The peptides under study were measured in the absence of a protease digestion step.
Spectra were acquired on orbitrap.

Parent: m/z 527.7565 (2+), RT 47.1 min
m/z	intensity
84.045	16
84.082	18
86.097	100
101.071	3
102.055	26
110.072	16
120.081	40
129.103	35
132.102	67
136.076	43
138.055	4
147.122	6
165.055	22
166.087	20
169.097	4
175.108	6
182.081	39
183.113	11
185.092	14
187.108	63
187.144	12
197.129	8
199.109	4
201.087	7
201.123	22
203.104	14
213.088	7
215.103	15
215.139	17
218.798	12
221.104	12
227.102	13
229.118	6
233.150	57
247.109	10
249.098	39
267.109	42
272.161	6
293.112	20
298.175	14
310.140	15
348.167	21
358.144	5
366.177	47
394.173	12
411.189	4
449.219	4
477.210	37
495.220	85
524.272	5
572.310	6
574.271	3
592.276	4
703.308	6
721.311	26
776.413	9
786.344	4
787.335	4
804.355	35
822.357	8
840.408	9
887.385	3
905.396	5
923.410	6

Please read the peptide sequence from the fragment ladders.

The precursor's neutral mass is 1053.498 Da, given m/z 527.7565 and charge 2+.

The b-ion series, read from the N-terminus, with a start of 1.007 (one proton):
b2 267.109: +266.102 = a gap that may be E + H (this step gives no order)
b3 366.177: +99.068 = V
b4 495.220: +129.043 = E
b5 592.276: +97.056 = P
b6 721.311: +129.035 = E
b7 822.357: +101.046 = T
b8 923.410: +101.053 = T
From the last b ion to the whole peptide (MH+ - H2O): 113.09 = L/I

The steps fix [266.102 Da]VEPETTL, where a mass stands for residues that they leave open. Mass does not tell L from I, so L stands for either.

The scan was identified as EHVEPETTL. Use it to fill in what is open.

266.102: EH, 266.102 by calculation
The whole peptide comes to 1053.498 Da, against 1053.498 measured.

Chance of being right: 0.99
Ion assignments:
86.097  imm L/I
495.220  b(4)
132.102  y(1)
233.150  y(2)
366.177  b(3)
267.109  b(2)
249.098  b(2)-H2O
477.210  b(4)-H2O
804.355  b(7)-H2O
721.311  b(6)
102.055  a(1)
201.123  int VE-CO
348.167  b(3)-H2O
215.139  y(2)-H2O
84.045  imm E-H2O
110.072  imm H
203.104  int TT
185.092  int TT-H2O
227.102  int EP
822.357  b(7)
175.108  int TT-CO
229.118  int VE
703.308  b(6)-H2O
923.410  b(8)
905.396  b(8)-H2O
199.109  int EP-CO
592.276  b(5)